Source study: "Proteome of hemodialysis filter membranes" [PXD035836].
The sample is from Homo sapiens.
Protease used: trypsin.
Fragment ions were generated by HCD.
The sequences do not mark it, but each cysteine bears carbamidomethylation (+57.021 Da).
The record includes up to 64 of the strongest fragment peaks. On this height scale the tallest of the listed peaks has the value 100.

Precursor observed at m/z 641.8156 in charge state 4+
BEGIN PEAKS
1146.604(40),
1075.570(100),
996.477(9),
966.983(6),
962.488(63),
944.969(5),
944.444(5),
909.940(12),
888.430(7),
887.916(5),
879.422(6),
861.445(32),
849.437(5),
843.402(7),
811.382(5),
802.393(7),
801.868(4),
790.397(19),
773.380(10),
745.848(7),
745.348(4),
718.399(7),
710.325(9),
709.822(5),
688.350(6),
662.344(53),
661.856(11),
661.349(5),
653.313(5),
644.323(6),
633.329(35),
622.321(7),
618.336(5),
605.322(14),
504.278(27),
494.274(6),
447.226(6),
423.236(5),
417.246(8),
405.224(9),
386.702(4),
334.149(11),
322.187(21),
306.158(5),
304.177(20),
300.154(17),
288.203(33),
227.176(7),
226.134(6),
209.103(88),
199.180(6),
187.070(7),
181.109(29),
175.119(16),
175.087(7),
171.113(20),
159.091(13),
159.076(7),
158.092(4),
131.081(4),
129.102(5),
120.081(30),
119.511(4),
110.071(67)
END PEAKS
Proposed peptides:
  LGEFWLGNDNIHALTAQGTSELR + a sodium ion in place of a proton (+21.982 Da) (site open) [0.90]
Organism: Homo sapiens; Neutral mass: 2563.233 Da
Matched peaks:
BEGIN PEAKS
1146.604(40) "y11",
1075.570(100) "y10",
996.477(9) "n/a",
966.983(6) "n/a",
962.488(63) "y9",
944.969(5) "n/a",
944.444(5) "n/a",
909.940(12) "y17^2",
888.430(7) "n/a",
887.916(5) "b16^2",
879.422(6) "b16-NH3^2",
861.445(32) "y8",
849.437(5) "n/a",
843.402(7) "b15-H2O^2",
811.382(5) "n/a",
802.393(7) "n/a",
801.868(4) "n/a",
790.397(19) "y7",
773.380(10) "y7-NH3",
745.848(7) "b13^2 isotope",
745.348(4) "b13^2",
718.399(7) "n/a",
710.325(9) "n/a",
709.822(5) "b12^2",
688.350(6) "n/a",
662.344(53) "y6",
661.856(11) "n/a",
661.349(5) "n/a",
653.313(5) "n/a",
644.323(6) "n/a",
633.329(35) "y12-H2O^2",
622.321(7) "n/a",
618.336(5) "n/a",
605.322(14) "y5",
504.278(27) "y4",
494.274(6) "n/a",
447.226(6) "b4",
423.236(5) "internal HALT",
417.246(8) "y3",
405.224(9) "n/a",
386.702(4) "y7-H2O^2",
334.149(11) "n/a",
322.187(21) "internal IHA",
306.158(5) "n/a",
304.177(20) "n/a",
300.154(17) "b3",
288.203(33) "y2",
227.176(7) "n/a",
226.134(6) "n/a",
209.103(88) "internal HA",
199.180(6) "n/a",
187.070(7) "internal GE",
181.109(29) "internal HA-CO",
175.119(16) "y1",
175.087(7) "n/a",
171.113(20) "b2",
159.091(13) "imm W",
159.076(7) "internal GT",
158.092(4) "y1-NH3",
131.081(4) "internal GT-CO",
129.102(5) "n/a",
120.081(30) "imm F",
119.511(4) "n/a",
110.071(67) "imm H"
END PEAKS